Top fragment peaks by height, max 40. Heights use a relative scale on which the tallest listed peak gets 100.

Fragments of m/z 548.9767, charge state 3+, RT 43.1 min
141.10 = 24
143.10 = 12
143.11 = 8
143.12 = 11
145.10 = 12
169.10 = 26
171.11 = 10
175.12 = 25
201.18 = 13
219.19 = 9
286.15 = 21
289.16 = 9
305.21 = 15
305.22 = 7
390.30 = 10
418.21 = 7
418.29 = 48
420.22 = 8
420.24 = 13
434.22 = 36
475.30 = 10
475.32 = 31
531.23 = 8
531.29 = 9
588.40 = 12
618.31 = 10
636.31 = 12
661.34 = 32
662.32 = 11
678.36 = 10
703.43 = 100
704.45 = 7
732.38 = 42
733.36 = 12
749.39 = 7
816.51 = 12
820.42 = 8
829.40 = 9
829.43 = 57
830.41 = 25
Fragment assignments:
175.12 y1 +R
434.22 y3 +MQ
661.34 y5 +LN
732.38 y6 +A
829.43 y7 +P
418.29 b1 +[iTRAQ8plex]-I
475.32 b2 +G
588.40 b3 +L
703.43 b4 +D
816.51 b5 +L
286.15 y2-NH3
531.23 y4-NH3
390.30 a1
141.10 internal-PA-CO
143.12 internal-GL-CO
169.10 internal-PA
171.11 internal-GL
Sequence: [iTRAQ8plex]-IGLDLPALNMQR 90%
Intensity explained: 68%
Backbone bonds with an ion: 9 of 11
Order not fixed by the main ion series: L8-N9, M10-Q11

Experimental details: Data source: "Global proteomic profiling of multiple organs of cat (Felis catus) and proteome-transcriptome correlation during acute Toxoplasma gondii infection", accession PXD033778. The biological material was derived from Felis catus. The sample: time: 7 days post-infection. The enzyme used for digestion was trypsin. MS instrument: TripleTOF 5600.